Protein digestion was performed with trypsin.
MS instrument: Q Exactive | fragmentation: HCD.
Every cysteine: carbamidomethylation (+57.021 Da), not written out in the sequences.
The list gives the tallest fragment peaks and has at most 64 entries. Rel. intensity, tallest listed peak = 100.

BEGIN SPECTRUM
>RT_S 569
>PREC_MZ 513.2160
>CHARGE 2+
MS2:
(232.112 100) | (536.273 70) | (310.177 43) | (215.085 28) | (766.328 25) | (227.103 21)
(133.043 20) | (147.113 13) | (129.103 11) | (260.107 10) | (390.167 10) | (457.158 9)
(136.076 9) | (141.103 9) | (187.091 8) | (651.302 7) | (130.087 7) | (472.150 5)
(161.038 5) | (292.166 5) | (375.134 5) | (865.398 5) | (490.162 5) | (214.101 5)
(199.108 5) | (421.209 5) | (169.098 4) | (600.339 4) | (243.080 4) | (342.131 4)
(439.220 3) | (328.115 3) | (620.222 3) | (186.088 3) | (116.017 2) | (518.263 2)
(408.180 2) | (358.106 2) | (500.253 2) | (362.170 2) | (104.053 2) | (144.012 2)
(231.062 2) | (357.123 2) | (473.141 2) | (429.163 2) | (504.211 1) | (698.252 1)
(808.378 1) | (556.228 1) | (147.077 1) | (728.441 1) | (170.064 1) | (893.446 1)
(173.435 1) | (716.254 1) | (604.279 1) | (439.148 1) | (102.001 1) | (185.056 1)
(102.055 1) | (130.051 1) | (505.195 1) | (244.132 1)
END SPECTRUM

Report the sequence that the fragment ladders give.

The 2+ precursor at m/z 513.2160 corresponds to a neutral mass of 1024.417 Da.

With water plus a proton (19.018) as the starting point, the y ladder from the C-terminus reads:
y1 147.113: +128.095 = K
y2 310.177: +163.064 = Y
y3 439.220: +129.043 = E
y4 536.273: +97.053 = P
y5 651.302: +115.029 = D
y6 766.328: +115.026 = D
y7 865.398: +99.070 = V
Going from the last y ion to the whole peptide (MH+): 160.03 = C(+57.02)

For the b series, read from the N-terminus and start from a proton (1.007):
b2 260.107: +259.100 = a gap consistent with C(+57.02) + V, or M + Q
b3 375.134: +115.027 = D
b4 490.162: +115.028 = D
b6 716.254: +226.092 = a gap consistent with E + P
Taking water and the last b ion from MH+ leaves 291.16 = a gap consistent with K + Y

The matching peptide is CVDDPEYK; 1024.417 Da is its calculated mass.

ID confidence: 99%
Peak identities:
232.112,a2
536.273,y4
310.177,y2
766.328,y6
227.103,internal-PE
133.043,a1
147.113,y1
129.103,y1-H2O
260.107,b2
390.167,internal-PEY
457.158,internal-DDPE
136.076,Imm-Y
651.302,y5
130.087,y1-NH3
472.150,b4-H2O
292.166,y2-H2O
375.134,b3
865.398,y7
490.162,b4
199.108,internal-PE-CO
421.209,y3-H2O
342.131,internal-DPE
439.220,y3
328.115,internal-DDP
518.263,y4-H2O
231.062,internal-DD
357.123,b3-H2O
504.211,precursor-H2O++
698.252,b6-H2O
716.254,b6
102.055,Imm-E
505.195,internal-DPEY